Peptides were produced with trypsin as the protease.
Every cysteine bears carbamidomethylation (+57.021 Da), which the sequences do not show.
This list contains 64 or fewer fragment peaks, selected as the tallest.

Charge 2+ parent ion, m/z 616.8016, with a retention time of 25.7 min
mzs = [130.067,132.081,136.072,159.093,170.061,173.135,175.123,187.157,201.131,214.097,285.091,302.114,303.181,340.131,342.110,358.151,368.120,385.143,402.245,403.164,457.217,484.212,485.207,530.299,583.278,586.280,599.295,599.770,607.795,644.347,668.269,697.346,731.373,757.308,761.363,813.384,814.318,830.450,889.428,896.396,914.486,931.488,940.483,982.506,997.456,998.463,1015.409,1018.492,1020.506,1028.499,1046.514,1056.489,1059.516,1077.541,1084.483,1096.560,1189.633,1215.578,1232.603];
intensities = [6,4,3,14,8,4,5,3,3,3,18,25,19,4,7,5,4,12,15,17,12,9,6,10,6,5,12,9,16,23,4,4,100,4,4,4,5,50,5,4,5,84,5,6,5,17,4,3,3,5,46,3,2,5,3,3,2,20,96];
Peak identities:
159.093 imm W
175.123 y1
302.114 b2
303.181 y2
385.143 b3-H2O
402.245 y3
403.164 b3
484.212 b4-H2O
530.299 y4
607.795 prec-H2O^2
644.347 y5
731.373 y6
813.384 b7-H2O
814.318 b7-NH3
830.450 y7
914.486 y8-NH3
931.488 y8
1028.499 y9-H2O
1046.514 y9
1232.603 prec
ID: WDTVSNQVQR, 0.99
Formula: C52H81N17O18
Calculated monoisotopic mass: 1231.5945 Da
Precursor mass error: -4.8 ppm
Share of listed intensity explained: 71%
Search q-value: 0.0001
Neutral mass: 1231.589 Da